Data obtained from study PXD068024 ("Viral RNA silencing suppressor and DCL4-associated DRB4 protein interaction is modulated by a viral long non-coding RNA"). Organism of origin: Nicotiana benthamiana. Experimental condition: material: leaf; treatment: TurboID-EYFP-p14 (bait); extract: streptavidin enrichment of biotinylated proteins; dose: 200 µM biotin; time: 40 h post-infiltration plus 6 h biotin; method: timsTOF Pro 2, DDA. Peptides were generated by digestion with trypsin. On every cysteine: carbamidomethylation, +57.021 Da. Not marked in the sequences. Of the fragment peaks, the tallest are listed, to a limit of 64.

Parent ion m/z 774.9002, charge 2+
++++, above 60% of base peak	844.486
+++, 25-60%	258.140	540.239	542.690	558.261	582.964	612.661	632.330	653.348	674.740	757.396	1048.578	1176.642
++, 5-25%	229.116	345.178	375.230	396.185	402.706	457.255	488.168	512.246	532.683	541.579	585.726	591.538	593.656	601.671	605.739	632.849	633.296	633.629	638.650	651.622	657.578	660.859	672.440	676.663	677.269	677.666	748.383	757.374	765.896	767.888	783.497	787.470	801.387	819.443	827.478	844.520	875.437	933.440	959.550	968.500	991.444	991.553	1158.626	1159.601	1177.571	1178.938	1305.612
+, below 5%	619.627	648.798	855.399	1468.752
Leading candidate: DLGSQGFGDLLASIR
Confidence: 0.99
Mods: none
Calculated monoisotopic mass: 1547.7944 Da
Mass error: -5.5 ppm
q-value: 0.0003
Residues the ladder does not order: D1-L2, L10-A12, S13-R15
Annotated peaks: 844.486 y8, 1048.578 y10, 1176.642 y11, 632.330 y12++, 258.140 a3, 540.239 b6-H2O, 558.261 b6, 787.470 y7, 765.896 prec-H2O++, 229.116 b2, 660.859 y13++, 991.553 y9, 672.440 y6, 827.478 y8-NH3, 375.230 y3, 1159.601 y11-NH3, 1158.626 y11-H2O